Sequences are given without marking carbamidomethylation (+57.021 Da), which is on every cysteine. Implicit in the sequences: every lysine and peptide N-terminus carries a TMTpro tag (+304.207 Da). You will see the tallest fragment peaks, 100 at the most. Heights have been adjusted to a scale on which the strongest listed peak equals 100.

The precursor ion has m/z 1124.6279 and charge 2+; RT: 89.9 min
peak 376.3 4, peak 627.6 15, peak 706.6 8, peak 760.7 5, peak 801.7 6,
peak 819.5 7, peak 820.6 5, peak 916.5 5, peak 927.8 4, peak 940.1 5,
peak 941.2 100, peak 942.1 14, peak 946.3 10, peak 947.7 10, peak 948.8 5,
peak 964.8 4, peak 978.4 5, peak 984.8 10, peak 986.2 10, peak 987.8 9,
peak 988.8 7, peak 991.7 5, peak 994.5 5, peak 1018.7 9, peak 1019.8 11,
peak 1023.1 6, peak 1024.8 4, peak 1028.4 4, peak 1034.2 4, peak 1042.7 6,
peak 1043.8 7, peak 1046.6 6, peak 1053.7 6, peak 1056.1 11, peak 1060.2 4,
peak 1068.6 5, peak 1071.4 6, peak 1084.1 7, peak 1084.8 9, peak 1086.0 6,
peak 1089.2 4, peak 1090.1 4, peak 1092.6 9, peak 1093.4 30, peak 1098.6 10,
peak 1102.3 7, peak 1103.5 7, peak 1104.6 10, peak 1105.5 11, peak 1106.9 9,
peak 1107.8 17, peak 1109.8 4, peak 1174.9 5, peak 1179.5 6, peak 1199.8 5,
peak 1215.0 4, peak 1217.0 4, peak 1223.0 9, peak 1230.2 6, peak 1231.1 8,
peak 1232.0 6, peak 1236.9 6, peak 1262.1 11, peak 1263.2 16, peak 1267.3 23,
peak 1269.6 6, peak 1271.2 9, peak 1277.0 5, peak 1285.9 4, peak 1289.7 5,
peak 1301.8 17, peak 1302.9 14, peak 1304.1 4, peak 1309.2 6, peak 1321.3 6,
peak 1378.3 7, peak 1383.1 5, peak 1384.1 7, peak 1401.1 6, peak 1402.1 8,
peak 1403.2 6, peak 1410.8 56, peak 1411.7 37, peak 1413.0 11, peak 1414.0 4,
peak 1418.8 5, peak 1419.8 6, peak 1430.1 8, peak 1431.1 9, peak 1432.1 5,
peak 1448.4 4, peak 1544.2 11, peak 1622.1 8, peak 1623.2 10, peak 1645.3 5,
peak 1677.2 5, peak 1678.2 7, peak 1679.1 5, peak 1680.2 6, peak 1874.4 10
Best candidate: ATQTLQANESASDILILR 0.90
PTMs: only the fixed ones
Formula: C90[13C]7H167N25[15N]2O33
Intensity explained: 18%
Cleavages seen: 8 of 17
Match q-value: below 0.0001
Protein match: Mitotic deacetylase-associated SANT domain protein (MIDEAS, Q6PJG2)
Precursor neutral mass: 2247.241 Da
Residues the ladder does not order: T2-T4, N8-E9, S10-A11, S12-D13, I14-R18
Peak identities: {"y12": 1301.8, "y5": 627.6, "y12 M+1": 1302.9, "b9": 1262.1, "y13-NH3": 1413.0, "a8": 1104.6, "b6": 947.7, "y9": 987.8, "b7": 1018.7, "b4": 706.6, "y13": 1430.1, "b13": 1622.1, "y9 M+1": 988.8, "b5-H2O": 801.7, "b11": 1419.8, "b6 M+1": 948.8, "b1": 376.3, "y13-NH3 M+1": 1414.0}

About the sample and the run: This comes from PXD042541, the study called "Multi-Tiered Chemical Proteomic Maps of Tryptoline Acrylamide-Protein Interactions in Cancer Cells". The material is from Homo sapiens. The sample: strain: Ramos; material: cells. The peptides come from proteins digested with trypsin. Fragmentation technique: CID. Expect fragment mass errors of up to 0.5 m/z.